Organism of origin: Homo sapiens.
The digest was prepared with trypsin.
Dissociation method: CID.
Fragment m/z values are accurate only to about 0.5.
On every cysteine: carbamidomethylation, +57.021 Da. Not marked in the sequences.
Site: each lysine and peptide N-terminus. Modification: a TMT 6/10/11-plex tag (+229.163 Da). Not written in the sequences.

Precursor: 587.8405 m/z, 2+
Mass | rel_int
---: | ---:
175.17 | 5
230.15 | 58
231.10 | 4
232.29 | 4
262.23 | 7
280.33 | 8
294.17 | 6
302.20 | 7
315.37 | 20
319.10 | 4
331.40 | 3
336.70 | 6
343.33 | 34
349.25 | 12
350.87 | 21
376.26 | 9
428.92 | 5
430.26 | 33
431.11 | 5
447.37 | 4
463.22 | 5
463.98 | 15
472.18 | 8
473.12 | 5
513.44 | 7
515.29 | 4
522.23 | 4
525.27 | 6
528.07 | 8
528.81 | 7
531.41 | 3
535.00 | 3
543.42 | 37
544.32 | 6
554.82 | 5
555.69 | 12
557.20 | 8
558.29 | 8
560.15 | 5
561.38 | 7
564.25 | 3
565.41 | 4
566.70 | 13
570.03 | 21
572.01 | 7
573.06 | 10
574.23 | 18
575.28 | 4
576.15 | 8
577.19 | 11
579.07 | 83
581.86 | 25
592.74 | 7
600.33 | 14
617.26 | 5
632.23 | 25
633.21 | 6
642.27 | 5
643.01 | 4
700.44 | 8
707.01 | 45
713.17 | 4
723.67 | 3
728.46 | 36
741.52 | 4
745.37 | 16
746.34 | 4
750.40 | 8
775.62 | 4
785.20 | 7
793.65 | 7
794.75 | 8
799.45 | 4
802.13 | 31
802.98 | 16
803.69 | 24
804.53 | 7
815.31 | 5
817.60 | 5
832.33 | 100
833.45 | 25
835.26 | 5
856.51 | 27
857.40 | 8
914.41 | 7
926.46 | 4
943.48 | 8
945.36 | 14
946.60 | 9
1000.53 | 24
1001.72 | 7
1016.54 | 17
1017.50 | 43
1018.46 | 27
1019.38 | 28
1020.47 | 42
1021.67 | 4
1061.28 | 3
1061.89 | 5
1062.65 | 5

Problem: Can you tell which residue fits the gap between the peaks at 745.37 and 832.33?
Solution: It works out to 86.96, which fits serine (S) (residue mass 87.03).

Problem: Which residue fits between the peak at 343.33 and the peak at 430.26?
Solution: Spacing 86.93 -> serine (S), residue mass 87.03.

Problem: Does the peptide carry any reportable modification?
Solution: None.

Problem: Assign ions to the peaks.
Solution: [(175.17, "y1 +R"), (319.10, "y3 +SG"), (632.23, "y6 +GQQ"), (745.37, "y7 +L"), (832.33, "y8 +S"), (343.33, "b1 +I"), (430.26, "b2 +S"), (543.42, "b3 +L"), (600.33, "b4 +G"), (728.46, "b5 +Q"), (856.51, "b6 +Q"), (943.48, "b7 +S"), (1000.53, "b8 +G"), (302.20, "y3-NH3"), (557.20, "y5-H2O"), (525.27, "b3-H2O"), (926.46, "b7-NH3"), (315.37, "a1"), (515.29, "a3"), (700.44, "a5"), (579.07, "prec-H2O 2+"), (431.11, "b2 isotope"), (544.32, "b3 isotope"), (633.21, "y6 isotope"), (746.34, "y7 isotope"), (833.45, "y8 isotope"), (857.40, "b6 isotope"), (1001.72, "b8 isotope")]

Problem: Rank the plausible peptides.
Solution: ISLGQQSGR
Conf.: near certain, 99%

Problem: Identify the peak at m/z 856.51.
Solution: The ion b6 accounts for m/z 856.51: the first 6 residues (ISLGQQ), charge 1+.